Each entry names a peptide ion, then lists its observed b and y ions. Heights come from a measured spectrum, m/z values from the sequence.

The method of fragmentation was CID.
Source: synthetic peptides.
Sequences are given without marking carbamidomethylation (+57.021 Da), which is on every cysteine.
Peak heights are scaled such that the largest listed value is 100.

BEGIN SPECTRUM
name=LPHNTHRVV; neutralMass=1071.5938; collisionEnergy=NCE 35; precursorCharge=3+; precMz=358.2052
Mass & RelativeIntensity (%) & Ion \\
480.2621 & 100.0 & y(8)++ \\
431.7357 & 51.0 & y(7)++ \\
211.1441 & 7.0 & b(2)+ \\
282.1505 & 5.0 & b(5)++ \\
373.2558 & 3.0 & y(3)+ \\
255.6610 & 2.0 & y(4)++ \\
510.3147 & 2.0 & y(4)+ \\
725.4053 & 2.0 & y(6)+ \\
306.1848 & 1.0 & y(5)++ \\
363.2063 & 1.0 & y(6)++ \\
478.2647 & 1.0 & b(8)++ \\
END SPECTRUM

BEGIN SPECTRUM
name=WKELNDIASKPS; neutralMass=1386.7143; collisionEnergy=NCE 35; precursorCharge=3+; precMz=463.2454
Mass & RelativeIntensity (%) & Ion \\
489.2667 & 100.0 & y(5)+ \\
450.2347 & 35.0 & b(7)++ \\
418.2296 & 18.0 & y(4)+ \\
786.3781 & 18.0 & b(6)+ \\
393.6927 & 11.0 & b(6)++ \\
444.2242 & 8.0 & b(3)+ \\
602.3508 & 6.0 & y(6)+ \\
301.6790 & 5.0 & y(6)++ \\
485.7533 & 5.0 & b(8)++ \\
203.1026 & 4.0 & y(2)+ \\
593.3168 & 4.0 & b(10)++ \\
601.3248 & 4.0 & y(11)++ \\
245.1370 & 3.0 & y(5)++ \\
641.8431 & 3.0 & b(11)++ \\
671.3511 & 3.0 & b(5)+ \\
331.1976 & 2.0 & y(3)+ \\
336.1792 & 2.0 & b(5)++ \\
359.1925 & 2.0 & y(7)++ \\
472.7560 & 2.0 & y(9)++ \\
537.2773 & 2.0 & y(10)++ \\
557.3082 & 2.0 & b(4)+ \\
315.1815 & 1.0 & b(2)+ \\
416.2140 & 1.0 & y(8)++ \\
529.2693 & 1.0 & b(9)++ \\
717.3777 & 1.0 & y(7)+ \\
899.4622 & 1.0 & b(7)+ \\
END SPECTRUM

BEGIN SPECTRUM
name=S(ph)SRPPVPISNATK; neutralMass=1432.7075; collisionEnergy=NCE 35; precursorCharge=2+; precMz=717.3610
Mass & RelativeIntensity (%) & Ion \\
633.8619 & 100.0 & y(12)++ \\
1023.5833 & 68.0 & y(10)+ \\
411.1388 & 25.0 & b(3)+ \\
730.4094 & 19.0 & y(7)+ \\
590.3458 & 12.0 & y(11)++ \\
704.3127 & 9.0 & b(6)+ \\
520.2725 & 4.0 & y(5)+ \\
644.3083 & 4.0 & b(12)++ \\
914.4495 & 3.0 & b(8)+ \\
1186.5616 & 3.0 & b(11)+ \\
248.1605 & 2.0 & y(2)+ \\
512.2953 & 2.0 & y(10)++ \\
319.1976 & 1.0 & y(3)+ \\
433.2405 & 1.0 & y(4)+ \\
593.7844 & 1.0 & b(11)++ \\
1287.6093 & 1.0 & b(12)+ \\
END SPECTRUM

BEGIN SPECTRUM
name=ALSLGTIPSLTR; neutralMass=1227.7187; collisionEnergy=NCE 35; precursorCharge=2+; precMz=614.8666
Mass & RelativeIntensity (%) & Ion \\
573.3355 & 100.0 & y(5)+ \\
844.4887 & 42.0 & y(8)+ \\
656.3978 & 26.0 & b(7)+ \\
522.8060 & 17.0 & y(10)++ \\
787.4672 & 17.0 & y(7)+ \\
686.4196 & 16.0 & y(6)+ \\
543.3137 & 6.0 & b(6)+ \\
1044.6047 & 6.0 & y(10)+ \\
272.1605 & 5.0 & b(3)+ \\
385.2445 & 5.0 & b(4)+ \\
442.2660 & 5.0 & b(5)+ \\
957.5728 & 5.0 & y(9)+ \\
276.1666 & 2.0 & y(2)+ \\
476.2827 & 2.0 & y(4)+ \\
185.1284 & 1.0 & b(2)+ \\
479.2900 & 1.0 & y(9)++ \\
END SPECTRUM